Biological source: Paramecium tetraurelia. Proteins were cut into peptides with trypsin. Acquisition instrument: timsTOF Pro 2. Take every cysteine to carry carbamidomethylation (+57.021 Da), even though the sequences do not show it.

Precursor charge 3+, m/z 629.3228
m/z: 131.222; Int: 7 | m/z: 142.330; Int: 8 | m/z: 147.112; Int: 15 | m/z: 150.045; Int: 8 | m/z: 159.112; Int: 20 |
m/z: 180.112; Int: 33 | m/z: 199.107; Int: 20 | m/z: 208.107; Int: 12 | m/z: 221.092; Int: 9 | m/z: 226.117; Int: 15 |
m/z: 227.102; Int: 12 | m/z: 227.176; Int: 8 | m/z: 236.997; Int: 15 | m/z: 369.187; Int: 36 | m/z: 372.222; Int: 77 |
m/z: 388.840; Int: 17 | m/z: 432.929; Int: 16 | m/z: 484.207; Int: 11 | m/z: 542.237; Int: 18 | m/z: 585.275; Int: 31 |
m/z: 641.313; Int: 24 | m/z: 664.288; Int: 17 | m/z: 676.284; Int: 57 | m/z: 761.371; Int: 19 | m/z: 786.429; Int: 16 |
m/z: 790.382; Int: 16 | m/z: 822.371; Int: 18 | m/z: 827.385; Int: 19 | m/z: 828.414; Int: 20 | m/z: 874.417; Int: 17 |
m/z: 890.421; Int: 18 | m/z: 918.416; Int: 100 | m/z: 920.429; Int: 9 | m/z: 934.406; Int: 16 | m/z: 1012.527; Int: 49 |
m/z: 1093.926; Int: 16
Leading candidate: SVGYQEPLPESEVVPQK (probable, 90%)
Mods: none | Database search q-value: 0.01 | Protein: DNA/RNA-binding protein Alba-like domain-containing protein (GSPATT00000661001, A0CJI3) | Protein's organism: Paramecium tetraurelia | Observed mass: 1884.947 Da | Order not shown by the fragments: S1-E6, P7-L8, P9-E10, S11-V14, P15-Q16
Ions assigned: y(1) 147.112, y(3) 372.222, y(7) 786.429, y(9) 1012.527, b(6) 664.288, b(8) 874.417, b(3)-H2O 226.117, a(2) 159.112, int(PESEVV) 641.313